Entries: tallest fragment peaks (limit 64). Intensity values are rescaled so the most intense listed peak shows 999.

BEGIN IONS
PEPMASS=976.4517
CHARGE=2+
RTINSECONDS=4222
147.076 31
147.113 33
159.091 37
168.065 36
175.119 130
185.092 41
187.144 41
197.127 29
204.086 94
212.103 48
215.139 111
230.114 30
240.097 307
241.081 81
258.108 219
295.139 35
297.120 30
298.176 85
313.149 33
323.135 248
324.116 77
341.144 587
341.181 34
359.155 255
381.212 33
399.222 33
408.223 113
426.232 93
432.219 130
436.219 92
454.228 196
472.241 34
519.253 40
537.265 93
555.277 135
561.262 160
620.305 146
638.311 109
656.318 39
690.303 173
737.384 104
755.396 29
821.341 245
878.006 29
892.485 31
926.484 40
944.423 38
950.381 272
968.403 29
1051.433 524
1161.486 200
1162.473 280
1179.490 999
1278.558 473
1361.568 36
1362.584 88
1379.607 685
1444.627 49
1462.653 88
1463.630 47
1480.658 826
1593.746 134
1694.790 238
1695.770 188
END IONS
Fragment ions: 175.119 y1 +R | 432.219 y3 +QE | 561.262 y4 +E | 690.303 y5 +E | 821.341 y6 +M | 950.381 y7 +E | 1051.433 y8 +T | 1179.490 y9 +Q | 1278.558 y10 +V | 1379.607 y11 +T | 1480.658 y12 +T | 1593.746 y13 +L | 1694.790 y14 +T | 258.108 b2 +EQ | 359.155 b3 +T | 472.241 b4 +L | 1161.486 y9-H2O | 1162.473 y9-NH3 | 1362.584 y11-NH3 | 1462.653 y12-H2O | 1463.630 y12-NH3 | 240.097 b2-H2O | 241.081 b2-NH3 | 341.144 b3-H2O | 454.228 b4-H2O | 555.277 b5-H2O | 656.318 b6-H2O | 755.396 b7-H2O | 230.114 a2 | 187.144 internal-TL-CO | 197.127 internal-TL-H2O | 215.139 internal-TL
ID: EQTLTTVQTEMEEQER (firm)
PTMs: none
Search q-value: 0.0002
From protein: Golgin B1 (Golgb1, G3V6A8)
Stretches of unproven order: E1-Q2, Q14-E15

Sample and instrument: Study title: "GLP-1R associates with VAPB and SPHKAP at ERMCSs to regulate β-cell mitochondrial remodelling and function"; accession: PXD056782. The sample analysed here came from Rattus norvegicus. Conditions of this sample: material: beta cell line (insulinoma cells); extract: anti-FLAG co-immunoprecipitate, on-bead tryptic digest. Protease: trypsin. Acquisition details: instrument Q Exactive, fragmentation HCD.